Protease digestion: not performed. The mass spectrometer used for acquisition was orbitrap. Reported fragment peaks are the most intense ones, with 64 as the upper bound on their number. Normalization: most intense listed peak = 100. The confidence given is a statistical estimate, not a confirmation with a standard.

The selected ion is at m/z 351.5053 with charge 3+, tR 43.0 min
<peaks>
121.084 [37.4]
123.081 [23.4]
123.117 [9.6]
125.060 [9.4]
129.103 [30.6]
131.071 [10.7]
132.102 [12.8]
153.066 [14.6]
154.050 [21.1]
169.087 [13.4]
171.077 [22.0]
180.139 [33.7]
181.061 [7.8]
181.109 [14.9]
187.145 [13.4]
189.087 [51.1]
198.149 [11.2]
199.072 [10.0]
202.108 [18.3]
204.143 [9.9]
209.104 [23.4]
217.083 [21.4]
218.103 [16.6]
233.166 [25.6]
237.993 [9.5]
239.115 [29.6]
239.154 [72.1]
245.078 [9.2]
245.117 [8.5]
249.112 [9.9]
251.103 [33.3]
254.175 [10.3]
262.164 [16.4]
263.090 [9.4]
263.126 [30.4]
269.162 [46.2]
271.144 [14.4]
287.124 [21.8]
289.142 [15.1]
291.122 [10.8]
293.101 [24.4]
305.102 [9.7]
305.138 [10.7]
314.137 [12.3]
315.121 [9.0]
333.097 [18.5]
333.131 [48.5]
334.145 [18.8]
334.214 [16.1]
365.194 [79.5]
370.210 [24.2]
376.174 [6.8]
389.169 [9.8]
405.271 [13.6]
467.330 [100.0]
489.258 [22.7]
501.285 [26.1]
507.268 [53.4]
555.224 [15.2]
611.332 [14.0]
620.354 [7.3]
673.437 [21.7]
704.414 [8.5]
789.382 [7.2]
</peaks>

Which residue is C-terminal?
Residue: leucine or isoleucine (L/I).

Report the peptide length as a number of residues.
Its length is 9 residues.

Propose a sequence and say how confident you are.
SEDTIHTHL [very high]

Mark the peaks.
* 132.102 = y(1)
* 189.087 = a(2)
* 199.072 = b(2)-H2O
* 217.083 = b(2)
* 269.162 = y(2)
* 370.210 = y(3)
* 489.258 = y(4)-H2O
* 507.268 = y(4)
* 620.354 = y(5)

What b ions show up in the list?
b2.